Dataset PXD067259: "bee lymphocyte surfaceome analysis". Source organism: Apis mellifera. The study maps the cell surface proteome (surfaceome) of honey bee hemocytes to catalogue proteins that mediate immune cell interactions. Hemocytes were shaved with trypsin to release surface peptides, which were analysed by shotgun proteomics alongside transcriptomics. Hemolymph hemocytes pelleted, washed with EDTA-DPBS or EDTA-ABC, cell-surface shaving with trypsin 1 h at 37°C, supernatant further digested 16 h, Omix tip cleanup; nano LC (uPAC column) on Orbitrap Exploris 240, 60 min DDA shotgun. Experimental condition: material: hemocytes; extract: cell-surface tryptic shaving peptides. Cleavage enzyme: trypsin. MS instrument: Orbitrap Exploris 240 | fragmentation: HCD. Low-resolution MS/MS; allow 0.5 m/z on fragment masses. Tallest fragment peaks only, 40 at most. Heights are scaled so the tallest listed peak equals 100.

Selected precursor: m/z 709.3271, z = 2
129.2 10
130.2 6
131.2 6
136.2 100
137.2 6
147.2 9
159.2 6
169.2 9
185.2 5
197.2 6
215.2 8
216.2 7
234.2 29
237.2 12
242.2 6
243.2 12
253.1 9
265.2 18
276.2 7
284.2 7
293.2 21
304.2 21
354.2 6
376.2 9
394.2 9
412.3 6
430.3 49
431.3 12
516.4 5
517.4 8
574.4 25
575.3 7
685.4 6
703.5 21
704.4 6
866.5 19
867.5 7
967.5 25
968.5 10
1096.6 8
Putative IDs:
1) GTYETYEGSPVSK, 99%
PTMs: none | Molecular formula: C62H92N14O24 | Calculated monoisotopic mass: 1416.6409 Da | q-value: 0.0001 | Protein: Ribonucleoside-diphosphate reductase (LOC725673, A0A7M7MKN8) | Protein positions: 558-570 | Taxon: Apis mellifera | Precursor neutral mass: 1416.640 Da | Residues whose order the peaks leave open: G1-T2, P10-V11
Identified fragments:
129.2	y1-H2O
136.2	imm(Y)
147.2	y1
159.2	b2
234.2	y2
304.2	b3-H2O
412.3	y4-H2O
430.3	y4
431.3	y4 isotope
517.4	y5
574.4	y6
575.3	y6 isotope
685.4	y7-H2O
703.5	y7
704.4	y7 isotope
866.5	y8
867.5	y8 isotope
967.5	y9
968.5	y9 isotope
1096.6	y10